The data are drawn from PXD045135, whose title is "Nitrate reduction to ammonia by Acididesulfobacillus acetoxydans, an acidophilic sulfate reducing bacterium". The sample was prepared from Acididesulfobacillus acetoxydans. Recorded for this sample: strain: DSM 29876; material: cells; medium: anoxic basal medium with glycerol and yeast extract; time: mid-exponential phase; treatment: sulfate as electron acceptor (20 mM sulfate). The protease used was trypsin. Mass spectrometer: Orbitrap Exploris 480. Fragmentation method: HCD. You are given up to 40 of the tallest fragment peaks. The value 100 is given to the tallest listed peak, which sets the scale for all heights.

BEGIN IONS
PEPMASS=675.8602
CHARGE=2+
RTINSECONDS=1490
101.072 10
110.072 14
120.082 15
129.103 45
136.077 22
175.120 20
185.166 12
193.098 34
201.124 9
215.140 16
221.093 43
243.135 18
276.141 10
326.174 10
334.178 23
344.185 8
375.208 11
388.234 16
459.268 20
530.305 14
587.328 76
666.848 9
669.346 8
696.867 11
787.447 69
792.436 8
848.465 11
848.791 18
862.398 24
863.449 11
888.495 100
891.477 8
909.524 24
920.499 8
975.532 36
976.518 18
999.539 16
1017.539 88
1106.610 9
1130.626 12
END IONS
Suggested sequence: GYIETLSGAAGGVR (confident, 99%)
Modifications: none
Monoisotopic mass: 1349.6939 Da
Error: +8.8 ppm
Matched intensity: 65%
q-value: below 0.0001
Protein match: Phosphoribosyl transferase domain protein (DEACI_0523, A0A8S0W6J1)
Protein positions: 61-74
Taxon: Acididesulfobacillus acetoxydans
Observed mass: 1349.706 Da
Order not shown by the fragments: G1-Y2, L6-S7, G11-V13
Peak labels: 175.120 (y1 +R), 388.234 (y4 +GGV), 459.268 (y5 +A), 530.305 (y6 +A), 587.328 (y7 +G), 787.447 (y9 +LS), 888.495 (y10 +T), 1017.539 (y11 +E), 1130.626 (y12 +I), 221.093 (b2 +GY), 334.178 (b3 +I), 193.098 (a2), 666.848 (parent-H2O 2+), 201.124 (int(LS)), 215.140 (int(TL)), 243.135 (int(IE)), 326.174 (int(IET-H2O)), 344.185 (int(IET)), 136.077 (imm Y)